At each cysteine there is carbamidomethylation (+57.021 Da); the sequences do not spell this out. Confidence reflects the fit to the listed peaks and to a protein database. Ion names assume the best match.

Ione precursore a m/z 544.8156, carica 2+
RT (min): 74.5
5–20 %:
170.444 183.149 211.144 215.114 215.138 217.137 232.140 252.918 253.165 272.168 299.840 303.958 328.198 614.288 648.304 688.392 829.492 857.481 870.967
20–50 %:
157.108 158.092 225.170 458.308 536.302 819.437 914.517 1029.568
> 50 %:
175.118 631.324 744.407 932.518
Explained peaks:
y1-H2O 157.108
y1-NH3 158.092
y1 175.118
y2-NH3 215.114
y2 232.140
b2-NH3 253.165
y3-NH3 328.198
y4 458.308
p-NH3(2+) 536.302
b5-NH3 614.288
b5 631.324
y6 688.392
b6 744.407
y7 819.437
a7 829.492
b7 857.481
b8 914.517
y8 932.518
Sequence: RLMTEILGR
Match confidence: high, 99%
Mods: none
Elemental formula: C46H85N15O13S
Monoisotopic mass: 1087.6172 Da
Intensity explained: 77%
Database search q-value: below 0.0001
From protein: Cleavage and polyadenylation specificity factor subunit 5 (NUDT21, O43809)
Measured neutral mass: 1087.617 Da

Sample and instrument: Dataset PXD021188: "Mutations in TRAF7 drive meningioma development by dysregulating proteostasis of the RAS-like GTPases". The analysed material came from Homo sapiens. Proteins were digested with trypsin. The peptides were measured on Q Exactive HF.